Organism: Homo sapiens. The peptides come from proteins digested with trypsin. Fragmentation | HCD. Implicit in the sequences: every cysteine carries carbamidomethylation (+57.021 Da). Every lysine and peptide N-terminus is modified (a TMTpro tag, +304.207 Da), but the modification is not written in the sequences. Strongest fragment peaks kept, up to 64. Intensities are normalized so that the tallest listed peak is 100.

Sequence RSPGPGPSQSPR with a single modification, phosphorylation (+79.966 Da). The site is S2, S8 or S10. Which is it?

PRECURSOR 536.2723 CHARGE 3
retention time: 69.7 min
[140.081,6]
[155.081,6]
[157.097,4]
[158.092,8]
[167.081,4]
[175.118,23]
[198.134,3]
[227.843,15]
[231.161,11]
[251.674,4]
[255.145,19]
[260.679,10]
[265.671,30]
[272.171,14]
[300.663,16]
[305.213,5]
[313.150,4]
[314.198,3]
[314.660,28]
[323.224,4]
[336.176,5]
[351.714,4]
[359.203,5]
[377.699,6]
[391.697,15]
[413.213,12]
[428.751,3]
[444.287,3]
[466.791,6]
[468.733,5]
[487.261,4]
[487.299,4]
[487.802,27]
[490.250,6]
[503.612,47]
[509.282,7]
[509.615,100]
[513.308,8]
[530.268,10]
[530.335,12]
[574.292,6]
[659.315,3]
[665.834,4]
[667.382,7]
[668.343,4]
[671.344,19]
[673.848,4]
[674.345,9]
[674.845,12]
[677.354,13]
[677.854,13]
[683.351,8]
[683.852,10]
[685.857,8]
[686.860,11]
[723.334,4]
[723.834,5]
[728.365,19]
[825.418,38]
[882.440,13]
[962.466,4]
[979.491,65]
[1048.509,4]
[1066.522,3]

The assignment to S2 agrees with b2++ at 314.660, y8 at 825.418 and y10 at 979.491, while the assignment to S8 does not. With the modification on S2 there is a fit to b2++ at 314.660, y8 at 825.418 and y10 at 979.491; with it on S10 there is not. site: S2 | peptide: RS[Phospho]PGPGPSQSPR.

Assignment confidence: almost certain
Peak annotations:
- y10, 979.49
- precursor-H3PO4+++, 503.61
- y8, 825.42
- b2-H3PO4++, 265.67
- b2++, 314.66
- y1, 175.12
- y2-NH3, 255.15
- y6, 671.34
- y7, 728.37
- b4++, 391.70
- y2, 272.17
- y9, 882.44
- y8++, 413.21
- b2-H3PO4, 530.34
- b1++, 231.16
- precursor-H2O+++, 530.27
- y1-NH3, 158.09
- int. PG, 155.08
- y10++, 490.25
- y5, 574.29
- y6++, 336.18
- b6++, 468.73
- y3, 359.20
- cleaved tag, 305.21
- y11-H3PO4, 1048.51
- y4, 487.26
- y10-NH3, 962.47
- int. PSQ, 313.15
- b10-H2O++, 659.32
- b3-H3PO4++, 314.20